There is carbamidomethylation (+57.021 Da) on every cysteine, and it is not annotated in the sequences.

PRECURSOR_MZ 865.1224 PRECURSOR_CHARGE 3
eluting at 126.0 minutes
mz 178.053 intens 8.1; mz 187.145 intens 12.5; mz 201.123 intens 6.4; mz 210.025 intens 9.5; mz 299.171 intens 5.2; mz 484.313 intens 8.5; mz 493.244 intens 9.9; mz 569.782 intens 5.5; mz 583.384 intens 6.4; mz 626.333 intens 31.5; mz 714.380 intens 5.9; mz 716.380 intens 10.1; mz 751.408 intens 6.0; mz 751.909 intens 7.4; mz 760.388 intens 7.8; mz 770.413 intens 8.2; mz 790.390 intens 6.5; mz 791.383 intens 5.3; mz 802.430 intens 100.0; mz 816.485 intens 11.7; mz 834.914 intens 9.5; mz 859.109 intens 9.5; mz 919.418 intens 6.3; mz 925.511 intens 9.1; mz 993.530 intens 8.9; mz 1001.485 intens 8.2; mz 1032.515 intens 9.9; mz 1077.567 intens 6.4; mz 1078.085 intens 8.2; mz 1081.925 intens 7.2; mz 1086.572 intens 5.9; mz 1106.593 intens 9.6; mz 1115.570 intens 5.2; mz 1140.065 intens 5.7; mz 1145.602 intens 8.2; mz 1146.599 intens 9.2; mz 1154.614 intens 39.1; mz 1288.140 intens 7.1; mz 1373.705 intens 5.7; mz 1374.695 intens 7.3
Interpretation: TSPPGPAPGPGLALEPPPGLASWRDR 0.60
Explained peaks: 790.390 y6, 1154.614 y10, 626.333 y11^2+ +P, 993.530 y19^2+, 1077.567 y21^2+ +PA, 802.430 y24^3+ +PPG, 1145.602 y23-H2O^2+, 859.109 prec-H2O^3+

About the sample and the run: Species listed for the study: Homo sapiens and Mus musculus. The digesting enzyme was trypsin. Data were collected on Q Exactive.